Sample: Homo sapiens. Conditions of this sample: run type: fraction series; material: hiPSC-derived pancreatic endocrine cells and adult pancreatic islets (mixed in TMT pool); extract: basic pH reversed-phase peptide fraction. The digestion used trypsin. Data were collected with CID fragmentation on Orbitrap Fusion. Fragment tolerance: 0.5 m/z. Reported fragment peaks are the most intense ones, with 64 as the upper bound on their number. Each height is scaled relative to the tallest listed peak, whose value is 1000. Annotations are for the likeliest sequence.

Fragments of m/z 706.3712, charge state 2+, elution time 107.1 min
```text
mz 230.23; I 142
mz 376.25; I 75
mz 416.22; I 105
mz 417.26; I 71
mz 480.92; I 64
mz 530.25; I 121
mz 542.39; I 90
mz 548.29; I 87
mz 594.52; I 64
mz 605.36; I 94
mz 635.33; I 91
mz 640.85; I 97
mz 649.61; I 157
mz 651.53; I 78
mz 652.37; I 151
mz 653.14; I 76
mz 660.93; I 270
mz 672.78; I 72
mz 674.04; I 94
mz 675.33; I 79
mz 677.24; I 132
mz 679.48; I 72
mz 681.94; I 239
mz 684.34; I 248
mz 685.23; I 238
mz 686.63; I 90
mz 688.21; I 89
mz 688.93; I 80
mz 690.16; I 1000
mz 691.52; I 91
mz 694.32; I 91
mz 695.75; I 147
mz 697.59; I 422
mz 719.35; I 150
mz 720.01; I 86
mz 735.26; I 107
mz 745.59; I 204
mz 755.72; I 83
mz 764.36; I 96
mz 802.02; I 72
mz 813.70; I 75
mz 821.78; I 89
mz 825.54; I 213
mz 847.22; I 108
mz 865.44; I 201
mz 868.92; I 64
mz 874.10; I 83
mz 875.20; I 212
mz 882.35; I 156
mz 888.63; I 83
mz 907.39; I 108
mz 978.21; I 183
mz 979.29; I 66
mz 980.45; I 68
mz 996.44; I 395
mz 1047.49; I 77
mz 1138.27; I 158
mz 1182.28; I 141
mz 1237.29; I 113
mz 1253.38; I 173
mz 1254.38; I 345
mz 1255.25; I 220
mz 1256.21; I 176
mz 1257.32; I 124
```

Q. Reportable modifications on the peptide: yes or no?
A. Yes, the peptide bears a TMT 6/10/11-plex tag on the N-terminus and carbamidomethylation on C7.

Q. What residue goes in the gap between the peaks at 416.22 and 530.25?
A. Gap of 114.03 observed, consistent with residue mass 114.04 for asparagine (N).

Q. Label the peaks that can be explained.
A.
ion	m/z
y6	735.26
y7	882.35
y8	996.44
b1	416.22
b2	530.25
b3	677.24
b4	764.36
b5	865.44
b7	1138.27
b5-H2O	847.22
parent-H2O++	697.59

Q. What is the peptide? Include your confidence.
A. [TMT6plex]-WNFSTLC[Carbamidomethyl]VR (99%)

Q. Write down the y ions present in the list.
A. y6, y7 and y8.

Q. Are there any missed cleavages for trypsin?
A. None present.

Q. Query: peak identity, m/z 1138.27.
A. The signal at m/z 1138.27 is annotated b7: the first 7 residues (WNFSTLC), charge 1+.

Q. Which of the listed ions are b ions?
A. b1, b2, b3, b4, b5 and b7.